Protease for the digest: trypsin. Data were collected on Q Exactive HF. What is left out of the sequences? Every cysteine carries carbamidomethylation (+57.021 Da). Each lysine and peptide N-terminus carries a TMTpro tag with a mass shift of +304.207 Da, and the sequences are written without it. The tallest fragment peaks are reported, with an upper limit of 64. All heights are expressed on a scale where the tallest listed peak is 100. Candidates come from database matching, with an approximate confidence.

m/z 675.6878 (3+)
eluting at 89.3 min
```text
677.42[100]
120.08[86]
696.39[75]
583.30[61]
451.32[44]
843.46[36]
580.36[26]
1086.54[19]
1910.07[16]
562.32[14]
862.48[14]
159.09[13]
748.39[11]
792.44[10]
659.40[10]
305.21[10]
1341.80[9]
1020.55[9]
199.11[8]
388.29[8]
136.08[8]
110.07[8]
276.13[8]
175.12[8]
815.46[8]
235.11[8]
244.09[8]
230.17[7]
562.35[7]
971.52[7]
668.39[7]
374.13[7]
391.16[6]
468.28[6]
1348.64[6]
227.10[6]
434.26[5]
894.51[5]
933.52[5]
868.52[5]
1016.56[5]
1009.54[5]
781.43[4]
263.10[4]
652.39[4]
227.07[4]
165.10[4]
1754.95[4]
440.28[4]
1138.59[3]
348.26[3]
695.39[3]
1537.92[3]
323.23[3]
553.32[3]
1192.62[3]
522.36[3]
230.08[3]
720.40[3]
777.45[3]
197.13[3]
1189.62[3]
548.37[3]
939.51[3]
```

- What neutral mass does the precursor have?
  (m/z − 1.00728) × 3 = 2024.042 Da.

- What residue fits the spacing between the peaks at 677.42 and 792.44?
  Gap of 115.02 observed, consistent with residue mass 115.03 for aspartate (D).

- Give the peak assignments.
  451.32: y1, 580.36: y2, 677.42: y3, 792.44: y4, 939.51: y5, 468.28: b1, 583.30: b2, 696.39: b3, 843.46: b4, 971.52: b5, 1086.54: b6, 1348.64: b8, 562.35: y2-H2O, 659.40: y3-H2O, 440.28: a1, 668.39: a3, 815.46: a4, 199.11: internal-PE-CO, 227.10: internal-PE, 235.11: internal-DF-CO, 244.09: internal-QD, 263.10: internal-DF, 276.13: internal-FQ, 391.16: internal-FQD, 120.08: Imm-F, 136.08: Imm-Y, 305.21: intact tag

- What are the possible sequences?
  YDIFQDFDPEK (99%)